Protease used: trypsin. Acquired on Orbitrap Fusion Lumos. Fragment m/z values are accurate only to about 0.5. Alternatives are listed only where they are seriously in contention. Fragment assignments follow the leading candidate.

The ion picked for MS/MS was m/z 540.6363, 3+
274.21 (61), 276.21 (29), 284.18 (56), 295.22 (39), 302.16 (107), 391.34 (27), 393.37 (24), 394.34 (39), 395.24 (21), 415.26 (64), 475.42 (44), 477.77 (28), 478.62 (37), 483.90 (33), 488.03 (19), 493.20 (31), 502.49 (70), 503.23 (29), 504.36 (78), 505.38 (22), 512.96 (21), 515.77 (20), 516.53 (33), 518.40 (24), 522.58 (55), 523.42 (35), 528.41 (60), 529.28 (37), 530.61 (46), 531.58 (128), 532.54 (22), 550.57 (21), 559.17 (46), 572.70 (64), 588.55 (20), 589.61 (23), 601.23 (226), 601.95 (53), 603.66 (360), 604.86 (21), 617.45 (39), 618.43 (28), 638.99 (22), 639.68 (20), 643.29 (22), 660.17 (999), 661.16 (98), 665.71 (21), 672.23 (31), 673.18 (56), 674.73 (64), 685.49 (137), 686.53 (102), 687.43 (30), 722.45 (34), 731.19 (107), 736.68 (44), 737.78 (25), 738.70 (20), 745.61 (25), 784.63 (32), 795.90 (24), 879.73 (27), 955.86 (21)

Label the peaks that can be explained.
y2 +TR at 276.21, y3 +D at 391.34, y4 +I at 504.36, y5 +I at 617.45, y10++ at 603.66, y11++ +I at 660.17, b2 +DW at 302.16, b3 +I at 415.26, b4 +I at 528.41, b2-H2O at 284.18, a2 at 274.21, y4 iso1 at 505.38

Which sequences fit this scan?
DWIIHPIQIIDTR, near certain

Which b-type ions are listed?
b2, b3 and b4.

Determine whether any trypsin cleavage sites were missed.
No missed sites.

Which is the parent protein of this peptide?
indole-3-glycerol-phosphate synthase (SELMODRAFT_407368, D8R4T6), residues 102 to 114 (other genes whose proteins hold it: 1).